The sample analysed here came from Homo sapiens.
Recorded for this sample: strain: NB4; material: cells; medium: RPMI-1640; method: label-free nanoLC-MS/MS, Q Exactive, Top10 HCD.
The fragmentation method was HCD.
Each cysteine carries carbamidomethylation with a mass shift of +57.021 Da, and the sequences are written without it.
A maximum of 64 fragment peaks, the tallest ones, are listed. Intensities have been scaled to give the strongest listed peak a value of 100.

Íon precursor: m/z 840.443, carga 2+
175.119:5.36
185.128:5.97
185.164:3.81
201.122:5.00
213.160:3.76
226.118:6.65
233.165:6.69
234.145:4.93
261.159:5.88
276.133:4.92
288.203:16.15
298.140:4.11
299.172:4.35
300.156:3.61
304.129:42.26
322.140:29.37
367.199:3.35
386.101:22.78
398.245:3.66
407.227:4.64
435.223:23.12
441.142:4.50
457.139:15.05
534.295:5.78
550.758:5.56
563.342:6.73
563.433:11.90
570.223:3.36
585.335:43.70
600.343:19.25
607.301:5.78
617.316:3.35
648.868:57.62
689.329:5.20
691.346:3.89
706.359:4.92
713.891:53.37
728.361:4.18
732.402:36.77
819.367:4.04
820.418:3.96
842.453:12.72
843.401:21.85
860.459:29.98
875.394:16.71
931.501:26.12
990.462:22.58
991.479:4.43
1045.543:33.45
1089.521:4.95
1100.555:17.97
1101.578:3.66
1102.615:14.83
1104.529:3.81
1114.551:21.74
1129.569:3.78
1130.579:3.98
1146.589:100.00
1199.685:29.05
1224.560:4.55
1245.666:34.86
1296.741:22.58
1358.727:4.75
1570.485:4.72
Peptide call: SSFLVTNAQFPAEIR (confidence 0.99)
PTMs: none
Monoisotopic mass: 1678.8679 Da
Cleavages seen: 10 of 14
Observed mass: 1678.871 Da
Residues the ladder does not order: S1-F3, P11-E13
Identified fragments:
| m/z | ion |
|---|---|
| 1146.59 | y10 |
| 585.34 | y5 |
| 304.13 | b3-18 |
| 732.40 | y6 |
| 1245.67 | y11 |
| 1045.54 | y9 |
| 860.46 | y7 |
| 322.14 | b3 |
| 931.50 | y8 |
| 435.22 | b4 |
| 288.20 | y2 |
| 842.45 | y7-18 |
| 233.17 | internal FL-28 |
| 261.16 | internal FL |
| 534.30 | b5 |
| 175.12 | y1 |
| 201.12 | internal VT |
| 276.13 | internal QF |
| 1358.73 | y12 |
| 407.23 | a4 |
| 298.14 | internal PAE |
| 1130.58 | y10-17 isotope |
| 820.42 | b8 |
| 185.16 | internal LV-28 |
| 1129.57 | y10-17 |
| 213.16 | internal LV |